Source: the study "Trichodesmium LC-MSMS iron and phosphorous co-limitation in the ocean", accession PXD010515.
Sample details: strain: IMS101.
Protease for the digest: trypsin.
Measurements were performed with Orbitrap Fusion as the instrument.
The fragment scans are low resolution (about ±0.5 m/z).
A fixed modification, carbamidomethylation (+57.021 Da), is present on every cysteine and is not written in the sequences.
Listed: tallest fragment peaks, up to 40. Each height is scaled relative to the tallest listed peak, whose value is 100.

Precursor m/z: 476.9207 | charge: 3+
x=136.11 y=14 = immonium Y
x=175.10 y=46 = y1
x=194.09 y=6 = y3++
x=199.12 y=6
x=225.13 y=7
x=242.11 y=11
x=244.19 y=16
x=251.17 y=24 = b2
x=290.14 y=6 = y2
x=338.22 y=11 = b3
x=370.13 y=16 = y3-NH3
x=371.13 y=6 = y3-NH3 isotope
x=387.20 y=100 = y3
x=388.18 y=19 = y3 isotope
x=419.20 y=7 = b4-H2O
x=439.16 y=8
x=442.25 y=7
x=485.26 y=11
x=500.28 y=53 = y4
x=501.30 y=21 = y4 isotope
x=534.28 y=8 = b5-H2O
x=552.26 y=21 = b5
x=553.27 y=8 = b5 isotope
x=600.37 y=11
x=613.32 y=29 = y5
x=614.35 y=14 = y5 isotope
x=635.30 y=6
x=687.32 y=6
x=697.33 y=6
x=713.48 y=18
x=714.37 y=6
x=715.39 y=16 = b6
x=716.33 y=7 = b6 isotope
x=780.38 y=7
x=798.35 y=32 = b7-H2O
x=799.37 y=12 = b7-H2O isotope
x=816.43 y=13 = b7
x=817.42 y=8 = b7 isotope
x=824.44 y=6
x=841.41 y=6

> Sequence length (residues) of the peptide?
A total of 12 residues.

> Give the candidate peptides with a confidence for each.
LHSVDYTIIPDR (near certain)

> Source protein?
UDP-N-acetylglucosamine 1-carboxyvinyltransferase (murA, Q10ZM1), residues 255 to 266.

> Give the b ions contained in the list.
b2, b3, b5, b6 and b7.

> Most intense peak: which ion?
That's y3 at m/z 387.20, in other words the last 3 residues (PDR), charge 1+.